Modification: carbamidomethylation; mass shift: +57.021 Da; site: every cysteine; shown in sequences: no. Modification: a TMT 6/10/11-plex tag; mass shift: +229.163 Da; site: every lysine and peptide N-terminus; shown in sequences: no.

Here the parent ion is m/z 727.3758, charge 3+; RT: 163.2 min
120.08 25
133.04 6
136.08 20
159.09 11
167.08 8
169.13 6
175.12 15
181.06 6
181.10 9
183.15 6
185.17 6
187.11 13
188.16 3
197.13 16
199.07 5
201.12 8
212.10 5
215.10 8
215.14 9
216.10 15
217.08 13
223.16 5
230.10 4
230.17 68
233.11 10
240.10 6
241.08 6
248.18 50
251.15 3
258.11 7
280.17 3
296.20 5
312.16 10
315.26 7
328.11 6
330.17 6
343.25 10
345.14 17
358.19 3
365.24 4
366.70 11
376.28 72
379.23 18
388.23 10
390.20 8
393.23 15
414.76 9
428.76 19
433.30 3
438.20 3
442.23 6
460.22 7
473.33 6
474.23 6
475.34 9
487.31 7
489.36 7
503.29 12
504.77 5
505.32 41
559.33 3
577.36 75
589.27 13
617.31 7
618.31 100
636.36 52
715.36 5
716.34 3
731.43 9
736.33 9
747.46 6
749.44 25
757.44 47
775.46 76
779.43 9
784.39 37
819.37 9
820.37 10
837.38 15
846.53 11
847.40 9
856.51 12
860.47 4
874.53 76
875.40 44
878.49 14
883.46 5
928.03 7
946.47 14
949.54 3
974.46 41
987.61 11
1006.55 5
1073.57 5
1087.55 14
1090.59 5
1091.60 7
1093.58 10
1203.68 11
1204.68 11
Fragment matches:
376.28	y1 +K
505.32	y2 +E
636.36	y3 +M
749.44	y4 +I
878.49	y5 +E
1006.55	y6 +Q
1093.58	y7 +S
390.20	b1 +C
503.29	b2 +L
618.31	b3 +D
715.36	b4 +P
875.40	b5 +C
974.46	b6 +V
1087.55	b7 +I
487.31	y2-H2O
731.43	y4-H2O
860.47	y5-H2O
847.40	a5
946.47	a6
345.14	internal SQE
460.22	internal CVIS
133.04	imm. C(cam)
230.17	cleaved tag
Putative IDs: {"CLDPCVISQEIMEK": 0.99}
Chemical formula: C87[13C]8H160N20[15N]2O29S3 | Calculated mass: 2179.1093 Da | Error: -1.7 ppm | Matched intensity: 38% | Cleavages seen: 13 of 13 | Protein: Complement factor H-related protein 2 (CFHR2, P36980) | Organism: Homo sapiens | Observed mass: 2179.106 Da | Residues the ladder does not order: none

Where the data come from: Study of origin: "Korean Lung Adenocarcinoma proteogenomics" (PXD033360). Sample source (organism): Homo sapiens. Conditions of this sample: material: lung tissue; clinical group: never-smoker lung adenocarcinoma without EGFR or ALK alteration; extract: tryptic peptides, high-pH reversed-phase fraction, global proteome; fraction: 10. Peptides were generated by digestion with trypsin. Fragment spectra were generated by HCD and measured on Q Exactive.